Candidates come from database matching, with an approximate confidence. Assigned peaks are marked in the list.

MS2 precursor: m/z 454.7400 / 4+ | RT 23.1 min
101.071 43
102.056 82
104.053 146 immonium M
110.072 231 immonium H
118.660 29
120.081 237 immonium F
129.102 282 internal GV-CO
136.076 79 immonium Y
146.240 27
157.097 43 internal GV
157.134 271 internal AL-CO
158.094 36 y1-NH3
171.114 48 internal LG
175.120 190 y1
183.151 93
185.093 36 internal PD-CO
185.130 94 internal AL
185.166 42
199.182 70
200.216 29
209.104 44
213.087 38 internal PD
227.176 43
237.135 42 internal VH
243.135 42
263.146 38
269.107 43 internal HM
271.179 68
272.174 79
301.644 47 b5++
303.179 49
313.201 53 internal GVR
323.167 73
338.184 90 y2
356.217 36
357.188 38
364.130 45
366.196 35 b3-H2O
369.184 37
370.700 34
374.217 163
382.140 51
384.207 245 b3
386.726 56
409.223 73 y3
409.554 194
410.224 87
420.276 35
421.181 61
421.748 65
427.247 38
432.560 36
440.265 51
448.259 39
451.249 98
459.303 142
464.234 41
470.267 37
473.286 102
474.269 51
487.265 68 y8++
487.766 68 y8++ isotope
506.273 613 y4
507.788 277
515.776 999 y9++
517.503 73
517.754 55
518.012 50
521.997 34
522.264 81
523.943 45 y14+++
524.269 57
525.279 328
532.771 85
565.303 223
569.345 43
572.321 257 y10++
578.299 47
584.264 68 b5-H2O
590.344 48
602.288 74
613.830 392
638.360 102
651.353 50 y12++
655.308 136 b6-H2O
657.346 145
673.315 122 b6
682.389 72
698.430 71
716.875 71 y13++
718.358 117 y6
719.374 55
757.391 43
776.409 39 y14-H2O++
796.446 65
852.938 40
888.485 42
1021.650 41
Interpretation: FVHMSALGVRPDPAYR
Estimated confidence: 0.99
Runners-up: none close
Mods: none; Calculated mass: 1814.9250 Da; Matched intensity: 50%; Cleavages seen: 12 of 15; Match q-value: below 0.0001; Protein match: NADH dehydrogenase (SAMN02745219_00192, A0A1M6ALH5); Position in protein: 105-120; Neutral mass: 1814.931 Da; Residues whose order the peaks leave open: F1-V2, V9-R10, P11-D12

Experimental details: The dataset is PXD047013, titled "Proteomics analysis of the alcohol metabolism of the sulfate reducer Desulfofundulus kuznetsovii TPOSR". Source organism: Desulfofundulus sp. TPOSR. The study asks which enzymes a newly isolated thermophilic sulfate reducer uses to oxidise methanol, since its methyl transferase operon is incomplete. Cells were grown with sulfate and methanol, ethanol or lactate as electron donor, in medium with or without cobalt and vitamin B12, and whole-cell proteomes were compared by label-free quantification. Sample conditions: strain: TPOSR (DSM 110707); genome: GCF_011393055.1; material: cells; treatment: lactate (20 mM) as electron donor; time: mid-exponential phase. The proteins had been digested by trypsin. Tandem mass spectra were obtained on Orbitrap Exploris 480 by means of HCD fragmentation.